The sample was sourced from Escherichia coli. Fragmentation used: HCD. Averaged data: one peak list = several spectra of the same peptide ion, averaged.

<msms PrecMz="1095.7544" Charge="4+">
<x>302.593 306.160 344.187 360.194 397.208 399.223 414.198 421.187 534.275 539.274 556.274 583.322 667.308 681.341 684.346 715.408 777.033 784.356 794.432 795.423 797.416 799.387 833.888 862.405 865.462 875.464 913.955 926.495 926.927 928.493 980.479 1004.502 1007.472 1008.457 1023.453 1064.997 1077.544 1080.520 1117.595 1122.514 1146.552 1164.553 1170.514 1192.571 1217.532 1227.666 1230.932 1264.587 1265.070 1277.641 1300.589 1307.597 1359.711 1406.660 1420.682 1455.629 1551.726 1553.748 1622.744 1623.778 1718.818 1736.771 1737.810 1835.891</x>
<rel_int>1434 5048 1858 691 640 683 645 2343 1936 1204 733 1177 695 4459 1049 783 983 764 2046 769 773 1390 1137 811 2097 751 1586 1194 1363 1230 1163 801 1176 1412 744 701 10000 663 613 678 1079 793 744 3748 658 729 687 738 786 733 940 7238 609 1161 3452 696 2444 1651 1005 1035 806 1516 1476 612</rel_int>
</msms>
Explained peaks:
| m/z | ion |
|---|---|
| 306.16 | y2 |
| 421.19 | y3 |
| 534.28 | y4 |
| 681.34 | y5 |
| 794.43 | y6 |
| 865.46 | y7 |
| 1077.54 | y9 |
| 539.27 | y9²⁺ |
| 1192.57 | y10 |
| 1307.60 | y11 |
| 1420.68 | y12 |
| 399.22 | b4 |
| 799.39 | b8 |
| 784.36 | b15²⁺ |
| 833.89 | b16²⁺ |
| 862.41 | b17²⁺ |
| 926.93 | b18²⁺ |
| 1008.46 | b19²⁺ |
| 1065.00 | b20²⁺ |
| 1164.55 | b22²⁺ |
| 1264.59 | b24²⁺ |
| 1736.77 | y15-NH3 |
| 397.21 | internal-PDAL |
| 795.42 | y6+i |
| 1265.07 | b24²⁺+i |
Proposed sequence: IVADGIDDPHFDASNVGEYLQAAEVN(+0.98)AM(+15.99)LDDPDALFIDMR (prob. 98%)
Molecular formula: C190H287N47O68S2
Calculated monoisotopic mass: 4378.9886 Da
Share of listed intensity explained: 60%
Protein: tRNA uridine(34) hydroxylase (trhO, P24188)
Organism: Escherichia coli
Order not fixed by the main ion series: I1-D4, G5-D8, P9-N15, Q21-A22, A23-E24, V25-M28, P32-D33, M39-R40